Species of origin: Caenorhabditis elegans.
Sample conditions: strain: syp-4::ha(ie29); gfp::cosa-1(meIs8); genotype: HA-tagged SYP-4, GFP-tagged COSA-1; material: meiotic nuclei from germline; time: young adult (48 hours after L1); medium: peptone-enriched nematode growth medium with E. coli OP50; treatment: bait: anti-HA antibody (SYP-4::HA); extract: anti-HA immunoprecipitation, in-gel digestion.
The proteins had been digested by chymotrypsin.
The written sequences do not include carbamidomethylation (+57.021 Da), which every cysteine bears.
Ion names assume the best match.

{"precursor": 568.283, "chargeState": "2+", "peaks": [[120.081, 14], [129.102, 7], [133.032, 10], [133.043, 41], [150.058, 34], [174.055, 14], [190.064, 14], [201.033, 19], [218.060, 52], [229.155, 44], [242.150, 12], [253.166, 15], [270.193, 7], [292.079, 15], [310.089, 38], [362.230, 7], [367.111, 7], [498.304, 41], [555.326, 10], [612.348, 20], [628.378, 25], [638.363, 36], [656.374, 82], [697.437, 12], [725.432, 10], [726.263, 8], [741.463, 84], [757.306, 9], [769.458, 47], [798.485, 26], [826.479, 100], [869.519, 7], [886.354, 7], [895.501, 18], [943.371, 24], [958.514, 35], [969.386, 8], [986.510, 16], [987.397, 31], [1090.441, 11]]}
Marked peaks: {"826.48": "b8", "741.46": "a7", "656.37": "b6", "218.06": "int GC", "769.46": "b7", "498.30": "b4", "133.04": "Imm-C(cam)", "310.09": "y2", "638.36": "b6-18", "958.51": "a9", "150.06": "y1", "798.49": "a8", "628.38": "a6", "986.51": "b9", "292.08": "y2-18", "253.17": "b2-17", "190.06": "int GC-28", "555.33": "b5", "367.11": "y3", "270.19": "b2"}
Peptide candidates:
1. IRLDGTIGCM	almost certain, 99%
Formula: C46H82N14O15S2
Calculated mass: 1134.5526 Da
Explained intensity: 71%
Bonds covered: 7 of 9
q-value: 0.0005
Protein: Succinate--CoA ligase [ADP-forming] subunit beta, mitochondrial (suca-1, P53588)
Position in protein: 283-292
Organism: Caenorhabditis elegans